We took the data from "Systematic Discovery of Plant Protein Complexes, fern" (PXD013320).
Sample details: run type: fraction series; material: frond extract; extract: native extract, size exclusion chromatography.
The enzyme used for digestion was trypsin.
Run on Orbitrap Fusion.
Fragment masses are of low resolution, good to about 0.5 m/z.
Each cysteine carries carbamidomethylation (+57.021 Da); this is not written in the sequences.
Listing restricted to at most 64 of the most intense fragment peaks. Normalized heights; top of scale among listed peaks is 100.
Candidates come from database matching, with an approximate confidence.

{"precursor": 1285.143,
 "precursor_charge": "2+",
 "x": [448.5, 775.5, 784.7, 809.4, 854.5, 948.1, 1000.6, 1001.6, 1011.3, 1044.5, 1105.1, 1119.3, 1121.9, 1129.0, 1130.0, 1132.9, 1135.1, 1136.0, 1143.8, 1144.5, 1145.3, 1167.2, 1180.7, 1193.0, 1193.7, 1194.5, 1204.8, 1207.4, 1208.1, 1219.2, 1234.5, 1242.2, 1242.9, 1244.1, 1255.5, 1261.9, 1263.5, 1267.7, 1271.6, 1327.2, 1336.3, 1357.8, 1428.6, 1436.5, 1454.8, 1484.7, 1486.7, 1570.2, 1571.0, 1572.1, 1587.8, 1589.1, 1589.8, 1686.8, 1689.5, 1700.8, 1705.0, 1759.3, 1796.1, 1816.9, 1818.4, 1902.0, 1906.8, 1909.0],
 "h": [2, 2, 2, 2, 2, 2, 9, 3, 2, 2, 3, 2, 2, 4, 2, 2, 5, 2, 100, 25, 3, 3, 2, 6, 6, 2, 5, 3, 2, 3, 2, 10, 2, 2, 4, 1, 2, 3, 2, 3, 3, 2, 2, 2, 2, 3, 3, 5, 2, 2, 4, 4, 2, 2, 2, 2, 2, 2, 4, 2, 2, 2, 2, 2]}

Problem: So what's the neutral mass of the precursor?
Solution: 2568.271 Da = 2 × (m/z − 1.00728).

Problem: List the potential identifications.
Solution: AIVPPNAGYVTEDLEPQPTEFGPK, 99%

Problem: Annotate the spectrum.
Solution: [(448.5, "y4"), (775.5, "y7"), (1000.6, "y9"), (1001.6, "y9 isotope"), (1143.8, "y21++"), (1486.7, "y13"), (1587.8, "y14")]

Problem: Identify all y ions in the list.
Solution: y4, y7, y9, y13, y14 and y21.